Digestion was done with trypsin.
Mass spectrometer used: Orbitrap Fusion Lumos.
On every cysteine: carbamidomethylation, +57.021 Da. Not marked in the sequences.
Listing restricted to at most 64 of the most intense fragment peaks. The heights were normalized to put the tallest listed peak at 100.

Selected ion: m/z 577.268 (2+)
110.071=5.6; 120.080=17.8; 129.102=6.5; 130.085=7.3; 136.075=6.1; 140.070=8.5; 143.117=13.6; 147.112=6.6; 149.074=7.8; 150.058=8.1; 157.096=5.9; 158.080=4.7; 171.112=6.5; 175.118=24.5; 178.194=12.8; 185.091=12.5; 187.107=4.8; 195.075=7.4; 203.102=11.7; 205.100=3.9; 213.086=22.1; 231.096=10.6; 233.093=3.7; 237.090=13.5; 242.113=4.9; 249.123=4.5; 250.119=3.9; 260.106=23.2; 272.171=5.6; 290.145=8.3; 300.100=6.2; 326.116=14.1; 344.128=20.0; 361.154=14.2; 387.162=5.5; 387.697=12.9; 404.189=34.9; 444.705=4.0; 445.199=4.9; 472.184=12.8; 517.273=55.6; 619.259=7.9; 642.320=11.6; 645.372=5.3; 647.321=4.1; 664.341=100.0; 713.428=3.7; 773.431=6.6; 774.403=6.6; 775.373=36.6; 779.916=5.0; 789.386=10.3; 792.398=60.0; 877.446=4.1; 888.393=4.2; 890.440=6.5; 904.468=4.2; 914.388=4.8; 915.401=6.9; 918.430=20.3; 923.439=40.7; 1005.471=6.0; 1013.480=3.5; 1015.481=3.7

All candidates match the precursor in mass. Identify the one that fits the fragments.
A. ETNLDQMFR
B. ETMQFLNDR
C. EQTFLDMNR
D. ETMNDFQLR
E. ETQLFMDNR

Candidate B. How many b and y ions match? 3 for A, 8 for B, 1 for C, 4 for D and 4 for E.

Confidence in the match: 99%
Matched peaks: F immonium = 120.080, y1 = 175.118, a2 = 203.102, internal-TM-CO = 205.100, b2-H2O = 213.086, b2 = 231.096, internal-TM = 233.093, internal-MQ = 260.106, y2 = 290.145, b3-H2O = 344.128, internal-TMQ = 361.154, y3-NH3 = 387.162, y6-H2O^2+ = 387.697, y3 = 404.189, b4-H2O = 472.184, y4 = 517.273, b5-H2O = 619.259, y5 = 664.341, y6-NH3 = 775.373, y6 = 792.398, y7 = 923.439